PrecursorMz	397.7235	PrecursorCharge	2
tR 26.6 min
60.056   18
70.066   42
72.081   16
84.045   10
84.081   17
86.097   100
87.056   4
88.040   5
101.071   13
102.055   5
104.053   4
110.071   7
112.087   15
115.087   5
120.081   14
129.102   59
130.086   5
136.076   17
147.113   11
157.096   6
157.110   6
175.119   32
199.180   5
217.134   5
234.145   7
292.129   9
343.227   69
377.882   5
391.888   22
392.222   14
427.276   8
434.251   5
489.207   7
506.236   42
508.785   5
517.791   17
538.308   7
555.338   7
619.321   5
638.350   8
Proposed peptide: GVYQISK
Reliability: 85%
Not ruled out: other 15%
PTMs: none | Formula: C36H59N9O11 | Calculated monoisotopic mass: 793.4334 Da | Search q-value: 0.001 | Protein: Echinoderm microtubule-associated protein-like 4 (EML4, Q9HC35) | Stretches of unproven order: G1-V2, Y3-I5
Peak assignments: [(86.097, "imm. L/I"), (129.102, "a2"), (84.081, "imm. K-NH3"), (136.076, "imm. Y"), (72.081, "imm. V"), (101.071, "imm. Q"), (147.113, "y1"), (84.045, "imm. Q-NH3"), (638.350, "y5"), (234.145, "y2"), (157.096, "b2"), (130.086, "y1-NH3")]

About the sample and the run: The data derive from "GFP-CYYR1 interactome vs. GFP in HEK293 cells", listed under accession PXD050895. Organism: Homo sapiens. Conditions of this sample: strain: HEK293; material: cell lysate; extract: GFP-Trap affinity pull-down. Protein digestion was performed with trypsin. For these measurements the instrument was Q Exactive HF-X and fragmentation was done by HCD.